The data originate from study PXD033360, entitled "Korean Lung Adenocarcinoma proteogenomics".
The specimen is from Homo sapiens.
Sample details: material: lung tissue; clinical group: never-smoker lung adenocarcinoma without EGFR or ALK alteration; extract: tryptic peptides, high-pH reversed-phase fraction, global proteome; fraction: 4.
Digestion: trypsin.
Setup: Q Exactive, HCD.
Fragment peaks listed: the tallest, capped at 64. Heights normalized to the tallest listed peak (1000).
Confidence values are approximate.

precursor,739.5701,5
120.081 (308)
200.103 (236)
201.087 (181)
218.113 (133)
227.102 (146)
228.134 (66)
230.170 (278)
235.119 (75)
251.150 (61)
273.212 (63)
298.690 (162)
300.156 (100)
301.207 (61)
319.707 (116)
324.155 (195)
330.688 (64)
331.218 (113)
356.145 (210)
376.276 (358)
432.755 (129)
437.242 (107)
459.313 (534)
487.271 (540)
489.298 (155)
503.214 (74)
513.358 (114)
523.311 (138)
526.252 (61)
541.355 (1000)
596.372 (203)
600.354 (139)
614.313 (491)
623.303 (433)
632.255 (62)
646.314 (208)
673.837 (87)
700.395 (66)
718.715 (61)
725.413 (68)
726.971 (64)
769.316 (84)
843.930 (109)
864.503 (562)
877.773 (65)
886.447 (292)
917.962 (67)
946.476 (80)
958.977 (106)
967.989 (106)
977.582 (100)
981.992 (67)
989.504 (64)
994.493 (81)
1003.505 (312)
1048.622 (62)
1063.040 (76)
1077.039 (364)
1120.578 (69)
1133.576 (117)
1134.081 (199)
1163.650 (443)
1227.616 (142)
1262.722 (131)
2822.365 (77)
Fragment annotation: 120.081: Imm-F, 230.170: whole tag, 273.212: a1, 298.690: y3-64^2+, 300.156: internal-ADL, 301.207: b1, 330.688: y3^2+, 356.145: internal-PEE, 376.276: y1, 459.313: y2-64, 487.271: b3, 503.214: internal-PEEF, 523.311: y2, 596.372: y3-64, 600.354: b4, 614.313: y8-64^2+, 632.255: internal-PEEFE, 646.314: y8^2+, 725.413: y4-64, 769.316: internal-PEEFEH, 843.930: b14^2+, 886.447: b7, 958.977: b16-18^2+, 967.989: b16^2+, 994.493: b17-18^2+, 1003.505: b17^2+, 1077.039: b18^2+, 1133.576: b19^2+, 1134.081: b19^2+ 13C, 1227.616: y8-64
What it could be: {"(tmt)-AADLNGDLTATREEFTAFLHPEEFEHM(ox)K(tmt)": "probable"}
Molecular formula: C158[13C]8H251N39[15N]2O52S
Theoretical neutral mass: 3692.8187 Da
Error: -1.2 ppm
Matched intensity: 52%
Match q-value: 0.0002